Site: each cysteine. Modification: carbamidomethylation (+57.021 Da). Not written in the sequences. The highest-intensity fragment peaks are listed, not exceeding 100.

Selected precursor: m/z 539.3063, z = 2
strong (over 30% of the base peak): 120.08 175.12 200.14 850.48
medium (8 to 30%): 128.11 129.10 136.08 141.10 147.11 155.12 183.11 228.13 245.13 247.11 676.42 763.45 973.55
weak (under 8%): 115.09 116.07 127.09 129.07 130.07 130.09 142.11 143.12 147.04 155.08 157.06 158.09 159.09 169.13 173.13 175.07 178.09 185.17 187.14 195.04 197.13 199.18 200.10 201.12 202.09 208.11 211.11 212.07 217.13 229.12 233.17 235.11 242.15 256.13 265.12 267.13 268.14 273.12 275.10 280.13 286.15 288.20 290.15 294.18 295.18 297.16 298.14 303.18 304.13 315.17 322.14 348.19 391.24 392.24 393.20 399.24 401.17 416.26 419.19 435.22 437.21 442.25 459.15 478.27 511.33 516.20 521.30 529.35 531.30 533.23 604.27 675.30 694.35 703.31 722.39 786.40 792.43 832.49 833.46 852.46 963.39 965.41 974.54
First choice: NISSFLIQR (near certain, 99%)
Modifications: none; Formula: C48H80N14O14; Monoisotopic mass: 1076.5978 Da; Precursor mass error: +0.2 ppm; Observed mass: 1076.598 Da; Stretches of unproven order: N1-I2
Ion assignments: y1 175.12 | y2 303.18 | y3 416.26 | y4 529.35 | y5 676.42 | y6 763.45 | y7 850.48 | b2 228.13 | b3 315.17 | y1-NH3 158.09 | y2-NH3 286.15 | y3-NH3 399.24 | y4-H2O 511.33 | y7-NH3 833.46 | b2-NH3 211.11 | b3-H2O 297.16 | b3-NH3 298.14 | a2 200.14 | internal-SS-H2O 157.06 | internal-SS 175.07 | internal-SF 235.11 | internal-IQ 242.15 | internal-SSF-H2O 304.13 | internal-SSF 322.14 | internal-SFL 348.19 | internal-ISSF 435.22 | imm F 120.08

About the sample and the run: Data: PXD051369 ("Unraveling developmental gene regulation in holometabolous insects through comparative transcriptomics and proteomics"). The sample was taken from Bombyx mori. Sample conditions: material: whole animal; time: egg, freshly laid (white); stage: egg. The peptides result from digestion with trypsin. MS/MS on Orbitrap Exploris 480, fragmentation by HCD.